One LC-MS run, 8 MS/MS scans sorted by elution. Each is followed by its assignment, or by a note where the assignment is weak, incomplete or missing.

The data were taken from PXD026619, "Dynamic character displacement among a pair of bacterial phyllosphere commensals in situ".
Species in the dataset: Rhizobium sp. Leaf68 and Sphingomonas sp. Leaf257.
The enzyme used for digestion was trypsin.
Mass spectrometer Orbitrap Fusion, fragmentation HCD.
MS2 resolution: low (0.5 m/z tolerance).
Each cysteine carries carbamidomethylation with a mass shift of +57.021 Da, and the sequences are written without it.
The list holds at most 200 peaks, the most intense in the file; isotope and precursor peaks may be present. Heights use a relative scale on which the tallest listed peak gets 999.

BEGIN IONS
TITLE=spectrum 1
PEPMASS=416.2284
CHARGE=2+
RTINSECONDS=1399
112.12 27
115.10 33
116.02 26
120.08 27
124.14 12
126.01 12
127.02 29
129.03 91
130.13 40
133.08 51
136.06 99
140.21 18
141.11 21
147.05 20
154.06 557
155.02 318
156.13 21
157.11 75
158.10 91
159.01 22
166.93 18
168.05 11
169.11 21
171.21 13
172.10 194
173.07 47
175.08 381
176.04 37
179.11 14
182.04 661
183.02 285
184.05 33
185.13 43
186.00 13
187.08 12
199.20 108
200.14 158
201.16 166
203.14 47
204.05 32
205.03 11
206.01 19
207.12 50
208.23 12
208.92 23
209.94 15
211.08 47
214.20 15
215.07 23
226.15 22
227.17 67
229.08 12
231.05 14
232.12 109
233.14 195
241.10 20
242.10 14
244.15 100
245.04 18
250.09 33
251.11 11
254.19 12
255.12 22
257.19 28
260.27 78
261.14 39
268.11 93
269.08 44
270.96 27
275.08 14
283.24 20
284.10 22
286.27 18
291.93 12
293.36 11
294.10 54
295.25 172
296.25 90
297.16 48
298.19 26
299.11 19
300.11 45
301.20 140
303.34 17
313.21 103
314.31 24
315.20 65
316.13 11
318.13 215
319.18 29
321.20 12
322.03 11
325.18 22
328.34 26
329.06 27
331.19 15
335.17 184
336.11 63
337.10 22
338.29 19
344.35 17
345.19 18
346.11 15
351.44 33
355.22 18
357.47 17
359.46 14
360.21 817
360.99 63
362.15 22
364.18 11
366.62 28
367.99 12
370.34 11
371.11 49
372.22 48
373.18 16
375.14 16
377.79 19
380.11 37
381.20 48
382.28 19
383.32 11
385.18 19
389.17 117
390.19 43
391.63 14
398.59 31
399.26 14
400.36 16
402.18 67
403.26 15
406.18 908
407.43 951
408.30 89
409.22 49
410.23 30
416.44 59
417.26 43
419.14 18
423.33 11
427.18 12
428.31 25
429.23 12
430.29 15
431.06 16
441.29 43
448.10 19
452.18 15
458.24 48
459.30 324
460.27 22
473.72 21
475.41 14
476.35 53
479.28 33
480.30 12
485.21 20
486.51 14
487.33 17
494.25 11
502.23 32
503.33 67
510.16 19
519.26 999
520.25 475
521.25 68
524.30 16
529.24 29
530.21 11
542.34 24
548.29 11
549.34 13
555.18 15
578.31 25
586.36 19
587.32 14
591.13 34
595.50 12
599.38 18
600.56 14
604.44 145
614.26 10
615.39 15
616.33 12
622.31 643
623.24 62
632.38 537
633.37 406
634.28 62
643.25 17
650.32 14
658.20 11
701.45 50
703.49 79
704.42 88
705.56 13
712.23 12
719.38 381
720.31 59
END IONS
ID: QAIIACR - 0.50 / QAILACR - 0.50
These differ only by I and L, which have the same mass.
Annotated peaks for the first candidate:
ion	m/z
y1-NH3	158.10
a2	172.10
y1	175.08
b2-H2O	182.04
b2	200.14
b3-H2O	295.25
b3	313.21
y2-NH3	318.13
y2	335.17
y3-NH3	389.17
y3-NH3 iso1	390.19
y3	406.18
precursor-H2O(2+)	407.43
b5-H2O	479.28
y4	519.26
y5	632.38
y6	703.49

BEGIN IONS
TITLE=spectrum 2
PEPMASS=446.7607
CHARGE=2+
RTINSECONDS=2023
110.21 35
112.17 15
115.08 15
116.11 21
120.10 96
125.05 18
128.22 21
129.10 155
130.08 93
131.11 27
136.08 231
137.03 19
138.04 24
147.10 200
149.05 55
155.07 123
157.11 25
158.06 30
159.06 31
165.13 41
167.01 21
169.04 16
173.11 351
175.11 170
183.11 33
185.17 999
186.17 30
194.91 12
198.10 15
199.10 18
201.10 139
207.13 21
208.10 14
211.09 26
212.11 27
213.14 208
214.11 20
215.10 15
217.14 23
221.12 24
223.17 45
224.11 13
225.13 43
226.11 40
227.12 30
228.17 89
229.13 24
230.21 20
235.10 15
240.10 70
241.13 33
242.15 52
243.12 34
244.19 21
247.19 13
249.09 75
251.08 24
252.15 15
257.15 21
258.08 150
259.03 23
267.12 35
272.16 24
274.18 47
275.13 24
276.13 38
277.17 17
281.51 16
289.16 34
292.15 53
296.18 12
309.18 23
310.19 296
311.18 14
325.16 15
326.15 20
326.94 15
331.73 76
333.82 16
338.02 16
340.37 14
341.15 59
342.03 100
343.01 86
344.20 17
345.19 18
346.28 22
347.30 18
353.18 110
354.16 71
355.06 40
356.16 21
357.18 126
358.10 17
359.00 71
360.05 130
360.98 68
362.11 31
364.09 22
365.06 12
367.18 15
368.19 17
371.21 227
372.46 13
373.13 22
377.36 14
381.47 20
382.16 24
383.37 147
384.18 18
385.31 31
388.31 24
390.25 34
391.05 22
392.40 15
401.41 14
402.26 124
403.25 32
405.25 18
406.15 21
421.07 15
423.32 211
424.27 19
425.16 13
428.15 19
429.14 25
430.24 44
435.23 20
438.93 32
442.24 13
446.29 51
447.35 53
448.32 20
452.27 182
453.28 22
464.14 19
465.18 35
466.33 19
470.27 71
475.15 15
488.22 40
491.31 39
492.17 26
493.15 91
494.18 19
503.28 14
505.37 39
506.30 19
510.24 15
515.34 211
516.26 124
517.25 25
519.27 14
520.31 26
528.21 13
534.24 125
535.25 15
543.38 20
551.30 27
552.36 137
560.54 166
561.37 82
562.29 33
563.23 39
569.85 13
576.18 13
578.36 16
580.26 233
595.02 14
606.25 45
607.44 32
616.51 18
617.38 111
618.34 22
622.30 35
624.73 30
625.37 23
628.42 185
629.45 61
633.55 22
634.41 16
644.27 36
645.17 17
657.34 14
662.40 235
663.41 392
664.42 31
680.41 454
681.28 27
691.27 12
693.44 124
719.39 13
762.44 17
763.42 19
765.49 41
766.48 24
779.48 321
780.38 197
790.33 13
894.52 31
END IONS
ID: IVQELYK - 0.95
Monoisotopic mass: 891.5066 Da; Matched intensity: 36%
Annotated peaks:
ion	m/z
y1-H2O	129.10
immonium Y	136.08
y1	147.10
a2	185.17
b2	213.14
y2	310.19
y3	423.32
y3 iso1	424.27
b4-H2O	452.27
b4	470.27
y4	552.36
y5-H2O	662.40
y5-NH3	663.41
y5-NH3 iso1	664.42
y5	680.41
y5 iso1	681.28
y6	779.48
y6 iso1	780.38

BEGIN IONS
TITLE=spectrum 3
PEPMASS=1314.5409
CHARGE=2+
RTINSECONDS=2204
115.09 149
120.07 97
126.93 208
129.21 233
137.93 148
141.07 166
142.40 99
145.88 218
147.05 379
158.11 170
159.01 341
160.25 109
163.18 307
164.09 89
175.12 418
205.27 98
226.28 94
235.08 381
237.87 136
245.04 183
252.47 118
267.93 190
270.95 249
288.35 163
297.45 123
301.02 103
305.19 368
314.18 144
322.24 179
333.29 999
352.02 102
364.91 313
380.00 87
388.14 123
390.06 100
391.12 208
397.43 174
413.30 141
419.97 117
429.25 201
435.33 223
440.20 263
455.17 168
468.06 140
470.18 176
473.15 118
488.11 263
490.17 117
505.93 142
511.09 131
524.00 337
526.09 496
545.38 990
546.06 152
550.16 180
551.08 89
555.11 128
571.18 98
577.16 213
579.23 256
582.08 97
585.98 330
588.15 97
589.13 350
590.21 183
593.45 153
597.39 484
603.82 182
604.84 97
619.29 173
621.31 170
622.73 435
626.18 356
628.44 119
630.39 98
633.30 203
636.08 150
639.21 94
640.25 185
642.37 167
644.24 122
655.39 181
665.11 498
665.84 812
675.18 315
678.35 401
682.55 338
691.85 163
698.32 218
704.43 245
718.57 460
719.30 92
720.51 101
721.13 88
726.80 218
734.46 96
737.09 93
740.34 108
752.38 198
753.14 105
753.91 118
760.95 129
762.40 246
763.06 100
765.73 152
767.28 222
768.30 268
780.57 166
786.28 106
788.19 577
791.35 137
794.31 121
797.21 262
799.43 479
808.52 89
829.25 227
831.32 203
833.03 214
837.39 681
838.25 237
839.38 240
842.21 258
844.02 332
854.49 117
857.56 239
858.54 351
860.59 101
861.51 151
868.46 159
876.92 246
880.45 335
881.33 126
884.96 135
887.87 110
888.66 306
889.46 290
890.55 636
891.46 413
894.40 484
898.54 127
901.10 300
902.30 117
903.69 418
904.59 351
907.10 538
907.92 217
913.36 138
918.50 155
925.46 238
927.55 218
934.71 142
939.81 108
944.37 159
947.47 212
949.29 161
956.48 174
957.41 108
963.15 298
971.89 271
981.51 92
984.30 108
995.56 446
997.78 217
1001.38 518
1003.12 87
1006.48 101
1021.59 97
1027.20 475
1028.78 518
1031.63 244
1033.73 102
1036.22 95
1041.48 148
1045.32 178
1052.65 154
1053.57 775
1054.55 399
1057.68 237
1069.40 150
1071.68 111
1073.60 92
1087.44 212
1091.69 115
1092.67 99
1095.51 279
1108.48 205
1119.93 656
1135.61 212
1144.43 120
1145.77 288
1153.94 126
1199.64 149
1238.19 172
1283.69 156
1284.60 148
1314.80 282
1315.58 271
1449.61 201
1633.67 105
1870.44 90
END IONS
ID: no peptide assigned

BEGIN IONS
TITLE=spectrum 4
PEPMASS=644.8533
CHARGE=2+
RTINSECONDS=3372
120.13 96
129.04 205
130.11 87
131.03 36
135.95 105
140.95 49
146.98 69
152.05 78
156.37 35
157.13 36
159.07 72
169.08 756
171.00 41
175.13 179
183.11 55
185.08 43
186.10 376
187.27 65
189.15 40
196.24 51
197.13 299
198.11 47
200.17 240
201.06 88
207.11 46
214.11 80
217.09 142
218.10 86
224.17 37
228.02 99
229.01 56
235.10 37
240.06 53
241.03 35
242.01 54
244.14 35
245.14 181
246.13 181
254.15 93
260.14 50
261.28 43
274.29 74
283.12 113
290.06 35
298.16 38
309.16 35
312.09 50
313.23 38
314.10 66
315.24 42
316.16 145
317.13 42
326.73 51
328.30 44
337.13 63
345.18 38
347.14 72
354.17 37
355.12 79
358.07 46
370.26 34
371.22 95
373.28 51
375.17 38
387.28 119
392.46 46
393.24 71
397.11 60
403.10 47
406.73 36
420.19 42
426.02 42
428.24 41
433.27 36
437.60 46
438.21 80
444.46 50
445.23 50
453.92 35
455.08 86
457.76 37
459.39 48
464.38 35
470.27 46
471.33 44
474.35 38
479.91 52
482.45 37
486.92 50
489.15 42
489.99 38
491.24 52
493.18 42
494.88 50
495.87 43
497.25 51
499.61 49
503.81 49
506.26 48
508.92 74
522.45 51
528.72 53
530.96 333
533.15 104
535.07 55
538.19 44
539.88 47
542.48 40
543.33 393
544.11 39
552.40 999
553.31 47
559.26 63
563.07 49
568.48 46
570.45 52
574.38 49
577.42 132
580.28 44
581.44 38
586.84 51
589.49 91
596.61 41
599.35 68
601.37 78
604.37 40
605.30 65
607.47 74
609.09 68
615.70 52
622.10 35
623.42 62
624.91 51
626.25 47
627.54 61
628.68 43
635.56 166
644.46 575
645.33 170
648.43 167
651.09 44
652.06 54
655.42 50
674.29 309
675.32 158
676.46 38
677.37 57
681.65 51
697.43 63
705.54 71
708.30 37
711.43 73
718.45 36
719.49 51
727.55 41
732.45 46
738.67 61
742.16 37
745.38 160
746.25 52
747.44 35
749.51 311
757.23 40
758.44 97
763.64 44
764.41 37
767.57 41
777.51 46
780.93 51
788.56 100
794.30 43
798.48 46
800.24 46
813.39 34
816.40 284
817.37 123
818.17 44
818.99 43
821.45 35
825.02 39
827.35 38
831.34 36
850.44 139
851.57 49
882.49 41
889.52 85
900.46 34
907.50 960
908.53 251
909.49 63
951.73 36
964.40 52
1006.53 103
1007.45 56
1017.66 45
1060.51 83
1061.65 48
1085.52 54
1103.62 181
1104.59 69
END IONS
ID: GQPVGTTAAIFAR - 0.99
Monoisotopic mass: 1287.6935 Da; Matched intensity: 32%
Annotated peaks:
ion	m/z
immonium F	120.13
b2-NH3	169.08
y1	175.13
b2	186.10
y2	246.13
b3	283.12
y3	393.24
y4	506.26
y11-H2O(2+)	543.33
y11(2+)	552.40
y5	577.42
y6	648.43
y7	749.51
y8	850.44
y8 iso1	851.57
y9-H2O	889.52
y9	907.50
y9 iso1	908.53
y10	1006.53
y10 iso1	1007.45
y11	1103.62
y11 iso1	1104.59

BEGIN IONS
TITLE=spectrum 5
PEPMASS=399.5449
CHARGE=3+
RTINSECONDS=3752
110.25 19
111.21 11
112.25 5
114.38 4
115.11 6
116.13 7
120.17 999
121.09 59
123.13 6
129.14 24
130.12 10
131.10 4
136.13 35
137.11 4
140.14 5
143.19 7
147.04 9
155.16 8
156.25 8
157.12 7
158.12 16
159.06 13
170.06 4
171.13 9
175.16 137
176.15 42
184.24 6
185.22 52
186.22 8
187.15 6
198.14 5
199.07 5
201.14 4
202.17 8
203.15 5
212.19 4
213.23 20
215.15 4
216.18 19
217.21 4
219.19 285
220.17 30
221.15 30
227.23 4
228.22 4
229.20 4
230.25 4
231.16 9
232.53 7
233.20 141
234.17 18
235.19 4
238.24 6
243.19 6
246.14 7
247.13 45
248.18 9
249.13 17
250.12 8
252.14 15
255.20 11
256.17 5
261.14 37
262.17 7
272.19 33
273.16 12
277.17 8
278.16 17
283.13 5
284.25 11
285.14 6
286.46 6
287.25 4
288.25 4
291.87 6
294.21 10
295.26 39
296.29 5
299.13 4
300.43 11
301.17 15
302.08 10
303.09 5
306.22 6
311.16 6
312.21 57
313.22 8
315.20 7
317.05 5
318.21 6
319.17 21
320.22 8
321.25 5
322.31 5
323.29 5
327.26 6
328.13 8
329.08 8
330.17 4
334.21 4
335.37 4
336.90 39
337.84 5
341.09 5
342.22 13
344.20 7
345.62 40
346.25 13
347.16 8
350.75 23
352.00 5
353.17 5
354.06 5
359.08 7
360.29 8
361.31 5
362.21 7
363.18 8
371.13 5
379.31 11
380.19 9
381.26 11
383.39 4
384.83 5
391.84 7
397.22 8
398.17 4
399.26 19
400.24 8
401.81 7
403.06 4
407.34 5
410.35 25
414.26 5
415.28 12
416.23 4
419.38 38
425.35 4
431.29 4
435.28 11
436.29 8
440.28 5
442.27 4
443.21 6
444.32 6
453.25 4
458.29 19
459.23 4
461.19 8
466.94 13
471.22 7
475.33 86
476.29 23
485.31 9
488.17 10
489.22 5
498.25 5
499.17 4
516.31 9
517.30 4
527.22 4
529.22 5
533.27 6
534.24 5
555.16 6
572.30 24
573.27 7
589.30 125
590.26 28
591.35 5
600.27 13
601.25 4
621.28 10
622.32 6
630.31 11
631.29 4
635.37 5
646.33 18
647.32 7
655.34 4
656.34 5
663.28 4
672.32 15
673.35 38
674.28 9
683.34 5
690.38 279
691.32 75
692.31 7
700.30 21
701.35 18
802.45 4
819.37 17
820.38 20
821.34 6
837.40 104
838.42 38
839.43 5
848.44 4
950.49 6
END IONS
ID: FVLFTNYHR - 0.95
Monoisotopic mass: 1195.6138 Da; Matched intensity: 58%
Annotated peaks:
ion	m/z
immonium F	120.17
immonium Y	136.13
y1	175.16
a2	219.19
b2	247.13
y2	312.21
y5(2+)	345.62
y6-H2O(2+)	410.35
y6(2+)	419.38
y3	475.33
y3 iso1	476.29
y4-NH3	572.30
y4-NH3 iso1	573.27
y4	589.30
y4 iso1	590.26
y5-NH3	673.35
y5-NH3 iso1	674.28
y5	690.38
y5 iso1	691.32
y6-NH3	820.38
y6-NH3 iso1	821.34
y6	837.40
y6 iso1	838.42

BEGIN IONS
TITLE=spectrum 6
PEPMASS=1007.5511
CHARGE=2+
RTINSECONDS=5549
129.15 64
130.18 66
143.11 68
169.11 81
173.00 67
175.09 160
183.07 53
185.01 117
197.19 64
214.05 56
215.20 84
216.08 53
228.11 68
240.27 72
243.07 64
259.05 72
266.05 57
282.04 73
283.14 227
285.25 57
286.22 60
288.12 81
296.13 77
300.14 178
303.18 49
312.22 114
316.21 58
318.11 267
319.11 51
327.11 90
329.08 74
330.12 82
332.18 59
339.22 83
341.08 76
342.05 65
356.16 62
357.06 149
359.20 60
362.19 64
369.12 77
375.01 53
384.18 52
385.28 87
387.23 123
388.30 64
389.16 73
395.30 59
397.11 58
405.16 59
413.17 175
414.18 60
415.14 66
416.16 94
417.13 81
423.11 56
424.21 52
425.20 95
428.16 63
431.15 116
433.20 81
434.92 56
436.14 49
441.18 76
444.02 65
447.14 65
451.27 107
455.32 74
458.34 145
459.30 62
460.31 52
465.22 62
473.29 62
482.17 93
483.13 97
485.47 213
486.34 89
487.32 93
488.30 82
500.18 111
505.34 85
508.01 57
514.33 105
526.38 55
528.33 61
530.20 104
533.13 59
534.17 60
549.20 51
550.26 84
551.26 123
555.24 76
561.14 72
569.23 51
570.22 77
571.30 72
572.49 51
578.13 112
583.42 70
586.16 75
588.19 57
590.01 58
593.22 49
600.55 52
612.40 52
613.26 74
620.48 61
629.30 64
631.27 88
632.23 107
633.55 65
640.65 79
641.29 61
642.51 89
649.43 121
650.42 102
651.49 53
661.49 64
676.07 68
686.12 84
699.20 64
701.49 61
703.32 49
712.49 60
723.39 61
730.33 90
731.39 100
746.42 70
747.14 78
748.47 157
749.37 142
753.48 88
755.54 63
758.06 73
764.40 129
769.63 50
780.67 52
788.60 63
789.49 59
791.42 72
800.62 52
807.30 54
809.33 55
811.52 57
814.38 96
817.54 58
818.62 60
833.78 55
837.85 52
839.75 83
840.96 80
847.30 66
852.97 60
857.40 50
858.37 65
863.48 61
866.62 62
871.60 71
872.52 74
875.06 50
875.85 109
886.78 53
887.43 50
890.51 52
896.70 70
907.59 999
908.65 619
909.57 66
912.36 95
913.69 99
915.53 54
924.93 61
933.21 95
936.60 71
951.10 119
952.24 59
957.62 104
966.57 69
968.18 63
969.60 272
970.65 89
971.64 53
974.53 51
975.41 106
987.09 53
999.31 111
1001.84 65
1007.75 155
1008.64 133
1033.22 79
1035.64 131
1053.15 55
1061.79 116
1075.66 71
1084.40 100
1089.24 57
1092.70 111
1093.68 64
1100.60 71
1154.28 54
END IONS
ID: TDTIFAVSSGQPPAAIAVIR - 0.99
Monoisotopic mass: 2013.0895 Da; Matched intensity: 23%
Annotated peaks:
ion	m/z
y1	175.09
y2	288.12
b3-H2O	300.14
b3	318.11
y3	387.23
b4-H2O	413.17
b4-H2O iso1	414.18
b4	431.15
y4	458.34
y4 iso1	459.30
a5	550.26
b6-H2O	631.27
y6	642.51
b6	649.43
b7-H2O	730.33
b7	748.47
y9	907.59
y9 iso1	908.65
y10	1035.64
y11-NH3	1075.66
y11	1092.70
y11 iso1	1093.68

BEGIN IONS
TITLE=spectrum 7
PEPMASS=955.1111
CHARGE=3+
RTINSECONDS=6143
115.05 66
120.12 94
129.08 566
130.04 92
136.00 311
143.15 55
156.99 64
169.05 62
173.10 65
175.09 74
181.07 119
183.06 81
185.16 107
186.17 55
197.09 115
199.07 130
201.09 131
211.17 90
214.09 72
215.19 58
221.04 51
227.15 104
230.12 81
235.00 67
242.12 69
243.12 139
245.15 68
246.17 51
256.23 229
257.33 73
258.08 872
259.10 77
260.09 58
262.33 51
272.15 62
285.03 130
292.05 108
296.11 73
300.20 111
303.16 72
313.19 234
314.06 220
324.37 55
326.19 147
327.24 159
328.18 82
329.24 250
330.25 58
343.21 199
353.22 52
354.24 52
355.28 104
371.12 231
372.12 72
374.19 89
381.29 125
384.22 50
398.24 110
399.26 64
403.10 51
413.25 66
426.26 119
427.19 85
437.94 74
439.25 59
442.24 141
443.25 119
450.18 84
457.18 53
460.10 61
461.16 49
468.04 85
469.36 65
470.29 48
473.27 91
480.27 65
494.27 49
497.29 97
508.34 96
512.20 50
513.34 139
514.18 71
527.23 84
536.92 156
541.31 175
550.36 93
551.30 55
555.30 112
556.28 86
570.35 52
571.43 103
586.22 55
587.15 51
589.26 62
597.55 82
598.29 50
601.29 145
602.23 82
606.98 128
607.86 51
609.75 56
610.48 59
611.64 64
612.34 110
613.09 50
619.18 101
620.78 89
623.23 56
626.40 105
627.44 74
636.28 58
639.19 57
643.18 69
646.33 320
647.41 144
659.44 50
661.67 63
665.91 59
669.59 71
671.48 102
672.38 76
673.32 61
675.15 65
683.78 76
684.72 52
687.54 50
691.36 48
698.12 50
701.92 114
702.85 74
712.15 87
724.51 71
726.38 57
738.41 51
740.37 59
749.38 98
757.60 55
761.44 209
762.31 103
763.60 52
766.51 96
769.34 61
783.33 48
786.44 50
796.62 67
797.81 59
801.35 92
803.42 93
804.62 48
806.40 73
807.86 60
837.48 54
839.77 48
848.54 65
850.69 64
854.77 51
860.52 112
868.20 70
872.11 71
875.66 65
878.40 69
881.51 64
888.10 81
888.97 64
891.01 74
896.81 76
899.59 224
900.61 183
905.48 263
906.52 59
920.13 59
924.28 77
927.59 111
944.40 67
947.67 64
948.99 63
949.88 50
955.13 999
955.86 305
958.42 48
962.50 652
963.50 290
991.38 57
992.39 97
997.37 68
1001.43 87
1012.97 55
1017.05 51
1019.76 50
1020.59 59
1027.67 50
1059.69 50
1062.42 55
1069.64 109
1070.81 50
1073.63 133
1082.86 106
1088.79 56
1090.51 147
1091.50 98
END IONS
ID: GAELPESFWHDPLMYQGGSDGFLGPR - 0.99
Monoisotopic mass: 2862.3072 Da; Matched intensity: 26%
Annotated peaks:
ion	m/z
immonium F	120.12
b2	129.08
immonium Y	136.00
y1	175.09
a3	230.12
b3	258.08
y2	272.15
y3	329.24
b4-H2O	353.22
b4	371.12
b4 iso1	372.12
y4	442.24
y5	589.26
y6	646.33
y6 iso1	647.41
y14(2+)	749.38
y7	761.44
y7 iso1	762.31
y8	848.54
y9	905.48
y9 iso1	906.52
y10	962.50
y10 iso1	963.50
y11	1090.51
y11 iso1	1091.50

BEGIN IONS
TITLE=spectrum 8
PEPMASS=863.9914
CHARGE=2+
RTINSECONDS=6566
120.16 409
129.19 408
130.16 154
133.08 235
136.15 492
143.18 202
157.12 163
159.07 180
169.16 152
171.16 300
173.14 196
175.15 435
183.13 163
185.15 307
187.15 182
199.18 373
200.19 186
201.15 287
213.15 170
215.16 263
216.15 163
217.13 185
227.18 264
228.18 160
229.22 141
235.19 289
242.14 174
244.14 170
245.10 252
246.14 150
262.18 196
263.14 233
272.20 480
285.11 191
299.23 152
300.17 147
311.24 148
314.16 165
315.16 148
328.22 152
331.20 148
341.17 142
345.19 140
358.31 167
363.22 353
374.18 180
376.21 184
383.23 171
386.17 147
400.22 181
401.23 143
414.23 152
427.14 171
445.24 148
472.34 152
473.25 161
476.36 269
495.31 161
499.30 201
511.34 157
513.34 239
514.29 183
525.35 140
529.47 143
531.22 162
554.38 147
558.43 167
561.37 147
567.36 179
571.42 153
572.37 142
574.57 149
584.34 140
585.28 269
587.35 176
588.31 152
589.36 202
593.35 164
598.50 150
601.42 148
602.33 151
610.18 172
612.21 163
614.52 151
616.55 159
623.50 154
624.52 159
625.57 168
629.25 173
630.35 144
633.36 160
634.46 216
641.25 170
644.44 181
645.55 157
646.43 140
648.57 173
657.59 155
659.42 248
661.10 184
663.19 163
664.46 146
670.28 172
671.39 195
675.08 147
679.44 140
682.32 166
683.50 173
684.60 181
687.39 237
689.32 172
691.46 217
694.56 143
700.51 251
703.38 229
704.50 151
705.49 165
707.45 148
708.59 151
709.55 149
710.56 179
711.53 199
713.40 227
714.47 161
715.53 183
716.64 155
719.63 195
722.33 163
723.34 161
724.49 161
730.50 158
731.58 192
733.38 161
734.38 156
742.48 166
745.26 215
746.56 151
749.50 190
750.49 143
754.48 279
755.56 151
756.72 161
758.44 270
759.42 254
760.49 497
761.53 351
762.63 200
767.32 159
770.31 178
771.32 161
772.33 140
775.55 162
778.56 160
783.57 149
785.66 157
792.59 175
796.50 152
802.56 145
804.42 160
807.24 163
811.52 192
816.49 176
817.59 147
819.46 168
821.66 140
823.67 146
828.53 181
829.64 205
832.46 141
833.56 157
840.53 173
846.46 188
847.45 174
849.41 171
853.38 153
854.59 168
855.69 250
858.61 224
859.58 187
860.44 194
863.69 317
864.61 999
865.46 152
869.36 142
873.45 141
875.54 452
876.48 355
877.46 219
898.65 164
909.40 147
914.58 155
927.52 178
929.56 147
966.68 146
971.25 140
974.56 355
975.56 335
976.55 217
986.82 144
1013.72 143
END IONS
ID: no confident match